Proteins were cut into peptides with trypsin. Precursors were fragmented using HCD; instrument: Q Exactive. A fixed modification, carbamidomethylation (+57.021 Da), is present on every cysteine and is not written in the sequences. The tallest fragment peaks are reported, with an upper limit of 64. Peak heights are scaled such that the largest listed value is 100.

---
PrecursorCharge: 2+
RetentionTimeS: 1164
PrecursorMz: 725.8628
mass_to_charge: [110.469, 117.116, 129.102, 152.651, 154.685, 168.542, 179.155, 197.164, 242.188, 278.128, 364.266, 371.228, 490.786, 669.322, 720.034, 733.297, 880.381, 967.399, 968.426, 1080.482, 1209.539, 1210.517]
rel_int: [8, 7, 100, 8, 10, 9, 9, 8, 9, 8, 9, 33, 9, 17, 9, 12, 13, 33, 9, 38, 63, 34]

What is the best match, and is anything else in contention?
IKELSFQGEEDR
Assignment confidence: 99%
Lower-ranked matches: nothing close

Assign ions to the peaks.
y6 at 733.297; y7 at 880.381; y8 at 967.399; y9 at 1080.482; y10 at 1209.539; y11^2 at 669.322; b2 at 242.188; b3 at 371.228